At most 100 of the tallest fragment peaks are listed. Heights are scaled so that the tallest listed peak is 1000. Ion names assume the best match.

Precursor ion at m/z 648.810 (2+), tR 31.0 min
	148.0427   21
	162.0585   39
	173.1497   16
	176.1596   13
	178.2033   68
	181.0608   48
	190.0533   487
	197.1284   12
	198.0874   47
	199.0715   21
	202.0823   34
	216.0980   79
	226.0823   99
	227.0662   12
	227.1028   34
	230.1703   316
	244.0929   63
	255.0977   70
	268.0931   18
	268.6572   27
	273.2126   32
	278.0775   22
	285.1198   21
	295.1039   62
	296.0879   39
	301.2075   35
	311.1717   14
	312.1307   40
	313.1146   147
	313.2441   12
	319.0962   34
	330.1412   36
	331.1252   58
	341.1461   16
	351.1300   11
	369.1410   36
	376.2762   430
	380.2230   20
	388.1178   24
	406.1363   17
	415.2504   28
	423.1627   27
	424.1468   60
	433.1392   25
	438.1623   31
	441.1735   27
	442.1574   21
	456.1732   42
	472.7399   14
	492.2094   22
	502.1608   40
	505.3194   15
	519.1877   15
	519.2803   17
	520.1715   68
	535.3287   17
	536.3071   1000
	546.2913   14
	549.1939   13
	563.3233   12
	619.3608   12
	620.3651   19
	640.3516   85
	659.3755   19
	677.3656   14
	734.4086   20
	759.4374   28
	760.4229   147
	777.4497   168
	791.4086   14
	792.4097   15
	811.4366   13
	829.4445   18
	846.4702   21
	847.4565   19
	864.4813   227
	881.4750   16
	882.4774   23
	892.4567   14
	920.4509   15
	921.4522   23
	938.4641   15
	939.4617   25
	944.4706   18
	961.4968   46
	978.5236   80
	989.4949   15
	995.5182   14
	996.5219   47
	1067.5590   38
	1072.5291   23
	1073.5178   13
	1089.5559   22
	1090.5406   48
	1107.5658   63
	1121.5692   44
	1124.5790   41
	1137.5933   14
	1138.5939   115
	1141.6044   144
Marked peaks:
  162.0585 a1
  190.0533 b1
  198.0874 int(SQ-18)
  202.0823 int(NS)
  216.0980 int(SQ)
  226.0823 int(EN-18)
  230.1703 intact tag
  244.0929 int(EN)
  255.0977 b2-64
  312.1307 int(NSQ-18)
  313.1146 int(ENS-18)
  319.0962 b2
  330.1412 int(NSQ)
  331.1252 int(ENS)
  369.1410 b3-64
  376.2762 y1
  433.1392 b3
  456.1732 b4-64
  502.1608 b4-18
  519.2803 y2-17
  520.1715 b4
  536.3071 y2
  759.4374 y4-18
  760.4229 y4-17
  777.4497 y4
  846.4702 y5-18
  847.4565 y5-17
  864.4813 y5
  961.4968 y6-17
  978.5236 y6
  1089.5559 y7-18
  1090.5406 y7-17
  1107.5658 y7
Match: [+42.0106]-M[+15.9949]ENSQLC[+57.0215]K[+229.1629] (prob. 0.99)
PTMs: acetylation on the N-terminus, oxidation on M1, carbamidomethylation on C7 and a TMT 6/10/11-plex tag on K8 | Elemental formula: C49[13C]4H90N13[15N]O19S2 | Theoretical neutral mass: 1295.6053 Da | Share of listed intensity explained: 69% | Bonds covered: 6 of 7 | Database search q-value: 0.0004 | Protein match: Heterogeneous nuclear ribonucleoprotein A0 (Hnrnpa0, Q9CX86) | Protein positions: 1-8 | Organism: Mus musculus | Order taken from the database: Q5-L6

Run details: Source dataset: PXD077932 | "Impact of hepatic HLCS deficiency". This one is from Mus musculus. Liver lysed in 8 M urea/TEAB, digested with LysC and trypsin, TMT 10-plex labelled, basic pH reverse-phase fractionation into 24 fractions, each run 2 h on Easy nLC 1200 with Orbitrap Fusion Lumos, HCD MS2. Experimental condition: run type: fraction series; material: liver; genotype: Hlcs floxed; time: 24 h fasted; tmt mix: eGFP-injected control and iCre-injected Hlcs liver knockout; fraction: 3. Digestion protease: trypsin. The instrument was Orbitrap Fusion Lumos, and the fragmentation method was HCD.